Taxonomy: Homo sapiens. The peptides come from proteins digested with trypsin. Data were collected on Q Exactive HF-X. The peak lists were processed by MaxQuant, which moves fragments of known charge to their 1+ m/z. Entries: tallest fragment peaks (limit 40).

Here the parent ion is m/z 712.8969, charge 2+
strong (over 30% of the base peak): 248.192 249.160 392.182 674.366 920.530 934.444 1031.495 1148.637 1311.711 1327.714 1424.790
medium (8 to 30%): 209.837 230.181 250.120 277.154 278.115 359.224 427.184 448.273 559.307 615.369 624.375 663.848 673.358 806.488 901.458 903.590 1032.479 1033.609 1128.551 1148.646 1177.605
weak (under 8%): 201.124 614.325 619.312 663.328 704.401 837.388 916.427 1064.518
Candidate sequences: {"IYDLNK(+4.03)PEAEPK(+4.03)": "99%"}
Chemical formula: C64H93[2H]8N15O21
Calculated monoisotopic mass: 1423.7799 Da
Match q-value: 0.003
Observed mass: 1423.779 Da
Ion assignments: y2 = 248.192 | y4 = 448.273 | y6 = 674.366 | y7 = 806.488 | y8 = 920.530 | y9 = 1033.609 | y10 = 1148.637 | y11 = 1311.711 | b2 = 277.154 | b3 = 392.182 | b5 = 619.312 | b10 = 1177.605 | y2-H2O = 230.181 | y3-H2O = 359.224 | y5-H2O = 559.307 | a2 = 249.160 | precursor = 1424.790 | int PEAE = 427.184